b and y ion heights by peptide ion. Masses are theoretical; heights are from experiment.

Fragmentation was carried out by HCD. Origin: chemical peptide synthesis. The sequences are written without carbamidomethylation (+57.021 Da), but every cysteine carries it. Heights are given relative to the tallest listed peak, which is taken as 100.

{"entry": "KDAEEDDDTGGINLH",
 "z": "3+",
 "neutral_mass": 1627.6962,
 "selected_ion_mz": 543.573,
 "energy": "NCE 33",
 "mass_to_charge": [156.077,244.129,248.648,269.161,315.166,356.193,383.204,444.209,496.288,510.194,553.309,573.251,610.331,688.278,711.378,803.305,918.332],
 "rel_int": [100,4,2,9,4,2,11,5,5,2,8,5,18,6,3,6,10],
 "assignment": ["y1","b2","y4++","y2","b3","y7++","y3","b4","y4","b9++","y5","b5","y6","b6","y7","b7","b8"]}

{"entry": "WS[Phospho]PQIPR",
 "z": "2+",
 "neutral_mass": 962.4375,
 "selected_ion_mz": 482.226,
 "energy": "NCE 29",
 "mass_to_charge": [175.119,272.172,305.687,354.085,385.256,513.314,579.196,610.367,777.365],
 "rel_int": [7,41,29,20,19,24,1,100,7],
 "assignment": ["y1","y2","y5++","b2","y3","y4","b4","y5","y6"]}

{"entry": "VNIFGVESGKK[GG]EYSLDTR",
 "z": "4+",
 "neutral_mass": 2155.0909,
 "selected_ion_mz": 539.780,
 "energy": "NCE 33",
 "mass_to_charge": [175.119,214.119,276.167,327.203,391.194,504.278,531.293,542.609,563.280,591.310,610.639,627.328,630.361,648.334,655.839,699.355,754.373,763.876,813.410,841.921,883.416,915.455,1125.553,1253.648,1310.670,1397.702],
 "rel_int": [7,53,100,7,16,16,5,2,2,32,4,10,3,1,21,54,23,50,14,68,20,49,16,1,2,4],
 "assignment": ["y1","b2","y2","b3","y3","y4","b5","y13+++","y8++","y5","y15+++","y9++","b6","y16+++","y10++","y11++","y6","y12++","y13++","y14++","y7","y15++","y8","y9","y10","y11"]}

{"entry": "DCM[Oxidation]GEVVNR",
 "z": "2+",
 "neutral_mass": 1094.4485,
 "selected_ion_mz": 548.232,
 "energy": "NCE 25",
 "mass_to_charge": [175.119,276.065,289.162,388.230,410.703,423.100,480.122,487.299,490.718,609.164,616.341,673.363,708.233,807.301,820.398,921.344],
 "rel_int": [10,52,30,37,15,22,4,39,28,18,16,100,14,7,76,2],
 "assignment": ["y1","b2","y2","y3","y7++","b3","b4","y4","y8++","b5","y5","y6","b6","b7","y7","b8"]}

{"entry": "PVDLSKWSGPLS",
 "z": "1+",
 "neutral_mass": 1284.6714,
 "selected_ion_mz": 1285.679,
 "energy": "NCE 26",
 "mass_to_charge": [197.128,312.155,425.239,512.271,640.366,646.320,774.414,826.446,861.446,913.478,970.499,974.531,1067.552,1089.557,1180.636],
 "rel_int": [6,15,24,27,62,9,24,100,14,76,63,18,7,12,64],
 "assignment": ["b2","b3","b4","b5","b6","y6","y7","b7","y8","b8","b9","y9","b10","y10","b11"]}

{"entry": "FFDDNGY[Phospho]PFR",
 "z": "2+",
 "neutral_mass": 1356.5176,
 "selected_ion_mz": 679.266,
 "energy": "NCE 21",
 "mass_to_charge": [175.119,295.144,410.171,419.240,525.198,605.732,639.241,662.270,719.291,833.334,939.292,948.361,1063.388],
 "rel_int": [8,40,27,66,11,20,6,7,29,29,25,25,100],
 "assignment": ["y1","b2","b3","y3","b4","y9++","b5","y4","y5","y6","b7","y7","y8"]}